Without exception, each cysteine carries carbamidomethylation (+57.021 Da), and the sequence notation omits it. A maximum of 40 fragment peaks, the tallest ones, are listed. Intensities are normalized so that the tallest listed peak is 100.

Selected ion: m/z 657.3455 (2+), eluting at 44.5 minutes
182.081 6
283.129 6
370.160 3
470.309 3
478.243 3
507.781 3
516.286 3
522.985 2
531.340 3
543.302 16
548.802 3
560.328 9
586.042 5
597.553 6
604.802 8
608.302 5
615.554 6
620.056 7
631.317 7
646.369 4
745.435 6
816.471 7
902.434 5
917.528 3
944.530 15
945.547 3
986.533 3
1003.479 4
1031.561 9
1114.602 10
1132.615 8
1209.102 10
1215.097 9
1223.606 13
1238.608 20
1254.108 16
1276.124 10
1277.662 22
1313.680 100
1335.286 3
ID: RKFVDVAQSTY
Confidence: very strong
Alternative assignments: none in contention
PTMs: none
Elemental formula: C59H92N16O18
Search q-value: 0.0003
Organism: Homo sapiens
Fragment annotation: p (1313.680), b8 (944.530), b10-H2O (1114.602), b9 (1031.561), b10 (1132.615), b7 (816.471), y1 (182.081), b6 (745.435), y2 (283.129), b5 (646.369), b9²⁺ (516.286), y3 (370.160), b4 (531.340)

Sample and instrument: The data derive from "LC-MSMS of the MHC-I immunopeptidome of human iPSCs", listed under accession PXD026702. The sample comes from Homo sapiens. Prep note: protease digestion skipped. Recorded on Q Exactive HF.